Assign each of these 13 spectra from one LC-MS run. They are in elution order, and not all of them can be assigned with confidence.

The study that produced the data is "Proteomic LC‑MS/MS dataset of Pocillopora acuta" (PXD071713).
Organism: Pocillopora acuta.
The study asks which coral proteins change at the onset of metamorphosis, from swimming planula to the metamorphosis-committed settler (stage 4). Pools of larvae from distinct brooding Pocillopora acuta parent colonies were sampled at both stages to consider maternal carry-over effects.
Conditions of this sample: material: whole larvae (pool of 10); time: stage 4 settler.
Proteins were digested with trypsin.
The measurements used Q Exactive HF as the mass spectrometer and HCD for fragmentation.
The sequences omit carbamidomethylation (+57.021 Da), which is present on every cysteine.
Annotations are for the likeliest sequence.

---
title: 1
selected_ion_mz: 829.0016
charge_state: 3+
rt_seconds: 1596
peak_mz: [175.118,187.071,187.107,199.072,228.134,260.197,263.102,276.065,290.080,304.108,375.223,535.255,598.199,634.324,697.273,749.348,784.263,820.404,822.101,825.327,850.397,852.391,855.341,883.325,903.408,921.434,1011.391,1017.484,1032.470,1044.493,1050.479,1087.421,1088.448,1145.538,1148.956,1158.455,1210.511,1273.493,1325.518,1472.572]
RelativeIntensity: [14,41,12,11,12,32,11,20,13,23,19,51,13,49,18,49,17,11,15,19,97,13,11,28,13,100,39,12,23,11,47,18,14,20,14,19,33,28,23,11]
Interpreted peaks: 260.197 is y2, 375.223 is y3, 535.255 is y4, 634.324 is y5, 749.348 is y6, 850.397 is y7, 921.434 is y8, 1050.479 is y9, 1210.511 is y10, 1325.518 is y11, 1148.956 is y19^2, 187.071 is b2, 784.263 is b7, 883.325 is b8, 1011.391 is b9, 1158.455 is b10, 1273.493 is b11, 903.408 is y8-18, 1032.470 is y9-18, 855.341 is a8, 228.134 is int VQ, 263.102 is int FD, 276.065 is int DC, 290.080 is int CE
Best match: GEGCNEHVQFDCEATDVCDLK at M+2
Confidence in the match: 0.99
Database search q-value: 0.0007
Precursor neutral mass: 2483.983 Da (M+2 peak)
Order taken from the database: G1-E2, G3-H7, L20-K21

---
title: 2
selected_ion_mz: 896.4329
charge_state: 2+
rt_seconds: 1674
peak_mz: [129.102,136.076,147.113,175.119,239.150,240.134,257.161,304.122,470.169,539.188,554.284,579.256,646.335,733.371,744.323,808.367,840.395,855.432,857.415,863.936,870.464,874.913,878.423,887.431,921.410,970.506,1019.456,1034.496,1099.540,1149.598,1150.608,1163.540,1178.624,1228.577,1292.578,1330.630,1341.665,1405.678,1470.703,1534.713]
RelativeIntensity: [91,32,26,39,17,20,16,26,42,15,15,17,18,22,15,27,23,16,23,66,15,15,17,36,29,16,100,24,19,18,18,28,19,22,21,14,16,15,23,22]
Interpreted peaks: 175.119 is y1, 579.256 is y4, 921.410 is y7, 1034.496 is y8, 1163.540 is y9, 1292.578 is y10, 1405.678 is y11, 1534.713 is y12, 257.161 is b2, 870.464 is b7, 744.323 is y6-64, 857.415 is y7-64, 1099.540 is y9-64, 1228.577 is y10-64, 1341.665 is y11-64, 1470.703 is y12-64, 239.150 is b2-18, 240.134 is b2-17, 863.936 is precursor-64^2, 887.431 is precursor-17^2
Best match: KQELEELLNDQM(+15.99)ER at M+1
Confidence in the match: 0.99
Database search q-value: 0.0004
Precursor neutral mass: 1790.851 Da (M+1 peak)
Order taken from the database: K1-Q2, L8-D10, Q11-E13

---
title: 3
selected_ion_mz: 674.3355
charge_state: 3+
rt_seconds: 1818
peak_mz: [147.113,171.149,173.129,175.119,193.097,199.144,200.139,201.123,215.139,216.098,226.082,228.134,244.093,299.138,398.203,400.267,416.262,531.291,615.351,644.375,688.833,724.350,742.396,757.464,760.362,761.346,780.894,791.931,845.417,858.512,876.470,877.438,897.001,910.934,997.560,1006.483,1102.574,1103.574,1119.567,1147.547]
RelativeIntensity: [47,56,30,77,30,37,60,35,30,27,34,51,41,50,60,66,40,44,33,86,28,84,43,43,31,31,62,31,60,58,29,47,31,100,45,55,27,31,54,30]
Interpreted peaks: 175.119 is y1, 416.262 is y3, 688.833 is y11^2, 724.350 is y12^2, 780.894 is y13^2, 845.417 is y14^2, 910.934 is y15^2, 199.144 is b2, 171.149 is a2
Best match: VVMEIANSPDFDREQIR at M+2
Confidence in the match: 0.90
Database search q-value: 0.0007
Precursor neutral mass: 2019.985 Da (M+2 peak)
Order taken from the database: N7-E14, Q15-I16

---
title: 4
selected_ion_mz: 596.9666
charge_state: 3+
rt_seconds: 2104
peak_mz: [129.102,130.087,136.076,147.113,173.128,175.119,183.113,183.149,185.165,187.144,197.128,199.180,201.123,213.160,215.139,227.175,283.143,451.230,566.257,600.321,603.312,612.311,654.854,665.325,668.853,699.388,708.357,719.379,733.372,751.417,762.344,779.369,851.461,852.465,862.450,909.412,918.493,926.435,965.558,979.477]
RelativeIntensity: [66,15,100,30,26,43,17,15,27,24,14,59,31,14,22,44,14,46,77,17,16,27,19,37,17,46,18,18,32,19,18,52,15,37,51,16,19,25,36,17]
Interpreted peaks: 175.119 is y1, 451.230 is y3, 566.257 is y4, 665.325 is y5, 779.369 is y6, 926.435 is y7, 600.321 is b5, 699.388 is b6, 862.450 is b7, 762.344 is y6-17, 909.412 is y7-17, 173.128 is int TV-28, 183.113 is int TV-18, 201.123 is int TV, 136.076 is immonium Y
Best match: KPLCTVYFNVDFER at M+1
Confidence in the match: 0.99
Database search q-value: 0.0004
Precursor neutral mass: 1787.878 Da (M+1 peak)
Order taken from the database: K1-T5, F12-E13

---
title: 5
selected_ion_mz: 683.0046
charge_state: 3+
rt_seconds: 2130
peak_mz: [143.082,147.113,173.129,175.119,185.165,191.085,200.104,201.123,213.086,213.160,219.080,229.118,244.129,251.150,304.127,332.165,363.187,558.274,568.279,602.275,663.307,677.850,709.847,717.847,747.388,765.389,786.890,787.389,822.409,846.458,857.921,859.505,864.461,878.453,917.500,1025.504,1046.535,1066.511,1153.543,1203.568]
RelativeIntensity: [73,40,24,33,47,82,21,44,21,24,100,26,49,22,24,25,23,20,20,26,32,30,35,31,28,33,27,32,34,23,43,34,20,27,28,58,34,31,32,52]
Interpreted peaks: 147.113 is y1, 363.187 is y3, 1066.511 is y9, 1203.568 is y10, 602.275 is y10^2, 786.890 is y15^2, 822.409 is y16^2, 857.921 is y17^2, 219.080 is b2, 332.165 is b3, 191.085 is a2, 200.104 is int AAG, 787.389 is y15^2+i
Best match: SMIAAGAAAVHFEDQLASEK at M+1
Confidence in the match: 0.90
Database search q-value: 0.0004
Precursor neutral mass: 2045.992 Da (M+1 peak)
Order taken from the database: S1-M2, G6-V10, F12-A17, S18-E19

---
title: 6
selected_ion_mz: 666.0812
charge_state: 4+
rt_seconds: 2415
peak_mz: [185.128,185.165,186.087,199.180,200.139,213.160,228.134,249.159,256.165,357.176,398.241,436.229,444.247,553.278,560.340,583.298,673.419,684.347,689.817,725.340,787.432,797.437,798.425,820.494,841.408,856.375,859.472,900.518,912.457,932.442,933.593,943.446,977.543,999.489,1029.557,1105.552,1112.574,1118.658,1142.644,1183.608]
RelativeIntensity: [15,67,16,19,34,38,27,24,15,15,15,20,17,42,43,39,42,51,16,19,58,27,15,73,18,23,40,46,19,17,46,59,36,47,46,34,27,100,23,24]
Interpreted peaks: 436.229 is y3, 583.298 is y4, 684.347 is y5, 797.437 is y6, 912.457 is y7, 999.489 is y8, 1112.574 is y9, 1183.608 is y10, 932.442 is b17^2
Best match: VAEAFHNLSHAYHALSDLTFNFR at M+1
Confidence in the match: 0.90
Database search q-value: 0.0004
Precursor neutral mass: 2660.296 Da (M+1 peak)
Order taken from the database: V1-H13, N21-R23

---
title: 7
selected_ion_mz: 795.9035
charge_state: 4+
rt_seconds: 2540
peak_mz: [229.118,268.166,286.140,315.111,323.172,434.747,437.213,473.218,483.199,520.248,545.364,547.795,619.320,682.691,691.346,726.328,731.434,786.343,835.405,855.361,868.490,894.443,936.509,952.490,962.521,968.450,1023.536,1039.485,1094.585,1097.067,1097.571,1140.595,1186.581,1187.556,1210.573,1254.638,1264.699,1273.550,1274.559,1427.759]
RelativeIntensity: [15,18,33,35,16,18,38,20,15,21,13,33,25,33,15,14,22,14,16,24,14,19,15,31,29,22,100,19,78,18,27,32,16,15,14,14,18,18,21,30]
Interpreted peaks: 545.364 is y5, 731.434 is y7, 868.490 is y8, 434.747 is y8^2, 1094.585 is y10, 547.795 is y10^2, 1264.699 is y12, 1427.759 is y13, 1023.536 is y19^2, 682.691 is y19^3, 1097.067 is y20^2, 1140.595 is y21^2, 1254.638 is y23^2, 315.111 is b3, 786.343 is b8, 483.199 is b5-18, 968.450 is b10-18, 229.118 is int LD, 268.166 is int GIP, 286.140 is int GLD, 520.248 is int PGVEH, 619.320 is int PGVEHV, 1097.571 is y20^2+i
Best match: GPCSVGLDISFPGVEHVYGIPEHADTLALK at M+2
Confidence in the match: 0.90
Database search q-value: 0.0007
Precursor neutral mass: 3179.585 Da (M+2 peak)
Order taken from the database: G1-C3, S4-L7, P12-V17, G19-I20, P21-E22, A24-D25, T26-K30

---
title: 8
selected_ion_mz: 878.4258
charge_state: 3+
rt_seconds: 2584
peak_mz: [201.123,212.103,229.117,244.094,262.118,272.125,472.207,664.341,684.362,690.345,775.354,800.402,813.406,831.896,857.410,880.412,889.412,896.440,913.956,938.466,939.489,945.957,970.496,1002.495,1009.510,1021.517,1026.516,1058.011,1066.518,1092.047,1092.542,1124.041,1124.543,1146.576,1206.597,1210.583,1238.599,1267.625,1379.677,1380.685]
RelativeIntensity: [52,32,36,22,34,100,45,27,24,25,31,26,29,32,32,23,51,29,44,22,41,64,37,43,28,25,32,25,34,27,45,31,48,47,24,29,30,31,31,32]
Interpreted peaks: 472.207 is y3, 684.362 is y5, 813.406 is y6, 1210.583 is y9, 775.354 is y12^2, 831.896 is y13^2, 889.412 is y14^2, 945.957 is y15^2, 1002.495 is y16^2, 1066.518 is y17^2, 1124.041 is y18^2, 272.125 is b3, 896.440 is y7-64, 857.410 is y14-64^2, 880.412 is y14-18^2, 913.956 is y15-64^2, 970.496 is y16-64^2, 1058.011 is y17-17^2, 1124.543 is y18^2+i
Best match: GVDLDQLLDLSHDHLM(+15.99)ELVHCR at M+2
Confidence in the match: 0.95
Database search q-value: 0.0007
Precursor neutral mass: 2632.256 Da (M+2 peak)
Order taken from the database: G1-D3, S11-D13, H14-M16, L18-V19, H20-R22

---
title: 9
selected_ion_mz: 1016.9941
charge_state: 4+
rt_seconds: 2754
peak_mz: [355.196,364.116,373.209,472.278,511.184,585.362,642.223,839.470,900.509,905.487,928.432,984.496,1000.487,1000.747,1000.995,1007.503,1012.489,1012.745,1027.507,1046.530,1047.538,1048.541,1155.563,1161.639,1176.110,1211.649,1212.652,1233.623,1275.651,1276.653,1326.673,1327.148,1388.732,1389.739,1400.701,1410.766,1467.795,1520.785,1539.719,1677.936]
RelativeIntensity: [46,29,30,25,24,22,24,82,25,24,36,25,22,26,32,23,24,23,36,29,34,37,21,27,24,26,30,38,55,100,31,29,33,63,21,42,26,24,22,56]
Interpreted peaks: 928.432 is y7, 1027.507 is y8, 1155.563 is y9, 1176.110 is y19^2, 1233.623 is y20^2, 1326.673 is y21^2, 905.487 is b8, 1327.148 is b22-17^2
Best match: NPVTHLKDPDM(+15.99)FWDFITLRPETTHQVCFLFADR at M+2
Confidence in the match: 0.55
Precursor neutral mass: 4063.947 Da (M+2 peak)

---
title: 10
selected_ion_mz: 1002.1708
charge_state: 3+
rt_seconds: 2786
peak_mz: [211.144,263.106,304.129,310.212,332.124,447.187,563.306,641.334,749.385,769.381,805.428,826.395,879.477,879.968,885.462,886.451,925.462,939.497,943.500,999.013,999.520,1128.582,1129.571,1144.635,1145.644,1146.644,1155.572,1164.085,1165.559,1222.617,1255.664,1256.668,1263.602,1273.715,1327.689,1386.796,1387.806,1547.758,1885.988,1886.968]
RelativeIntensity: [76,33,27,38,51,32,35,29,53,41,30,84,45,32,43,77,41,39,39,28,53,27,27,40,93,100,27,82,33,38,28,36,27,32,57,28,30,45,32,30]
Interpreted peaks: 563.306 is y5, 749.385 is y6, 886.451 is y7, 999.520 is y8, 1128.582 is y9, 1222.617 is y20^2, 1327.689 is y22^2, 885.462 is y22^3, 447.187 is b4, 1164.085 is y19-18^2, 332.124 is b3-18, 641.334 is b6-18, 310.212 is int PLV
Best match: DSFPLVWEQ(+0.98)PLKGETFELHWSITDK at M+1
Confidence in the match: 0.75
Next best: DSFPLVWEQPLKGETFELHWSITDK at M+2 0.10
The 1 Da shift has two readings: isotope or deamidation.
Precursor neutral mass: 3003.491 Da (M+1 peak)

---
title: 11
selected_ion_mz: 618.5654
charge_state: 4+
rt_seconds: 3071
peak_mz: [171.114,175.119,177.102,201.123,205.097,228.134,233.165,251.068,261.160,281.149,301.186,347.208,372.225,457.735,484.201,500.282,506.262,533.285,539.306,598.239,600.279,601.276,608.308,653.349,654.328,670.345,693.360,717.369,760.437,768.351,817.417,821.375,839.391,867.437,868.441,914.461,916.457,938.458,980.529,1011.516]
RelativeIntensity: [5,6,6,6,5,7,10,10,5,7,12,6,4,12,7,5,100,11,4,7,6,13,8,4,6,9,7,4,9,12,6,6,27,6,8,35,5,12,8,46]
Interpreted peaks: 175.119 is y1, 533.285 is y5, 670.345 is y6, 817.417 is y7, 914.461 is y8, 457.735 is y8^2, 1011.516 is y9, 506.262 is y9^2, 608.308 is y11^2, 693.360 is y13^2, 768.351 is b8, 839.391 is b9, 938.458 is b10, 821.375 is b9-18, 171.114 is int IG, 177.102 is int FG-28, 205.097 is int FG, 228.134 is int GAV, 484.201 is int PVDGD
Best match: NPVDGDIGAVFGLGFPPFHGGPFR at M+1
Confidence in the match: 0.99
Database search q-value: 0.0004
Precursor neutral mass: 2470.232 Da (M+1 peak)
Order taken from the database: N1-G8, G12-L13, G14-F15, G20-F23

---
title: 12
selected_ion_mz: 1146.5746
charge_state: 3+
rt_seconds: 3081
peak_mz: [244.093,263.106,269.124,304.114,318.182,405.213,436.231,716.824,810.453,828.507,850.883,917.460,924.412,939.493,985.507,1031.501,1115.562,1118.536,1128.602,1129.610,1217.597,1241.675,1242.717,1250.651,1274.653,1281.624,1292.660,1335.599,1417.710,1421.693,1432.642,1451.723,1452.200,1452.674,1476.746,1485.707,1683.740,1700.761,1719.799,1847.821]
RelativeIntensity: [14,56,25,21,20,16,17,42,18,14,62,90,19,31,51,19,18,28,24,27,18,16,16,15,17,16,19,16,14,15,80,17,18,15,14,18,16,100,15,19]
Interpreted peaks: 436.231 is y3, 917.460 is y8, 1031.501 is y9, 1118.536 is y10, 1335.599 is y12, 1432.642 is y13, 716.824 is y13^2, 1700.761 is y16, 850.883 is y16^2, 1847.821 is y17, 924.412 is y17^2, 318.182 is b3, 1292.660 is b14, 1683.740 is y16-17, 1274.653 is b14-18, 269.124 is int PGN
Best match: GFLLTGVQGFGGSAIALFPGNPGCSNPGNNVNFR at M+1
Confidence in the match: 0.90
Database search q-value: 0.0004
Precursor neutral mass: 3436.702 Da (M+1 peak)
Order taken from the database: G1-L3, L4-A14, I15-L17, P19-N21, G23-C24, P27-V31, N32-R34

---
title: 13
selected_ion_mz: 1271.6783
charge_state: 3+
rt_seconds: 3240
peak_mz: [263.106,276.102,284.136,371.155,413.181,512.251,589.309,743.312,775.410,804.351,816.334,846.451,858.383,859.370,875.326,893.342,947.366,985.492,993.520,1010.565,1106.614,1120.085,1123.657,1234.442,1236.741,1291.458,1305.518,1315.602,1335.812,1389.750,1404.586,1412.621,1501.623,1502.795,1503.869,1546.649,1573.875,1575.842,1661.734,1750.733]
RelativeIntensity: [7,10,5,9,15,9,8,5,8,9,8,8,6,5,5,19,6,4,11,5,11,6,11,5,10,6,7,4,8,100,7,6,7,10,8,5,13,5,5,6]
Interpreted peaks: 589.309 is y6, 775.410 is y8, 846.451 is y9, 993.520 is y10, 1106.614 is y11, 1389.750 is y14, 1573.875 is y16, 1010.565 is b10, 1123.657 is b11, 1236.741 is b12, 1335.812 is b13, 1120.085 is b21^2
Best match: KILELGGNNAIIVM(+15.99)DDADLNLAIPSVLFASVGTAGQR at M+1
Confidence in the match: 0.85
Next best: KILELGGNNAIIVM(+15.99)DDADLN(+0.98)LAIPSVLFASVGTAGQR 0.05
The 1 Da shift has two readings: isotope or deamidation.
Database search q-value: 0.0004
Precursor neutral mass: 3812.013 Da (M+1 peak)
Order taken from the database: K1-A10, M14-L21, A22-I23, P24-V26, S30-V31, G32-R37